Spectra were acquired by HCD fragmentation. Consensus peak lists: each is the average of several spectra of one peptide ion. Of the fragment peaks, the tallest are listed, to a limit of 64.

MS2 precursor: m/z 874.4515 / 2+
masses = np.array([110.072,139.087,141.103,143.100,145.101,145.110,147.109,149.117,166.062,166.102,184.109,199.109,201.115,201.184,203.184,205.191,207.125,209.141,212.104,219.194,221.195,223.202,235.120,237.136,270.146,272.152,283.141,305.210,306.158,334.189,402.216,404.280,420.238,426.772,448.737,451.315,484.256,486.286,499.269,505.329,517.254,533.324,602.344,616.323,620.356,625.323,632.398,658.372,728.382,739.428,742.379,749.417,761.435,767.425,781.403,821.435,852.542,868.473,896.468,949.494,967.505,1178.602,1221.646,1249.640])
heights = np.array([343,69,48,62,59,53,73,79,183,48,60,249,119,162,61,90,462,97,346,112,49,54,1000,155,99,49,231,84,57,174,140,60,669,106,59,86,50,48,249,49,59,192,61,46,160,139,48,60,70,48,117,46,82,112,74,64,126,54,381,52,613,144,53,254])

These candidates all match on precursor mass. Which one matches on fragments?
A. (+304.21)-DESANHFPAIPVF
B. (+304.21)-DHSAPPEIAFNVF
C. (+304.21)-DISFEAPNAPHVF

Candidate C, (+304.21)-DISFEAPNAPHVF. In terms of matched b and y ions, the counts are 2 for A, 2 for B and 12 for C.

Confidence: confident
Peaks accounted for:
ion	m/z
H immonium	110.072
int APN	283.141
intact tag	305.210
int APH	306.158
int PHV	334.189
y3	402.216
b1	420.238
y4	499.269
a2	505.329
int PNAPH	517.254
b2	533.324
b3-18	602.344
int PNAPHV	616.323
b3	620.356
a4	739.428
b11(2+)	742.379
b4-18	749.417
b4	767.425
y7	781.403
a5	868.473
b5	896.468
b6-18	949.494
b6	967.505
b8	1178.602
a9	1221.646
b9	1249.640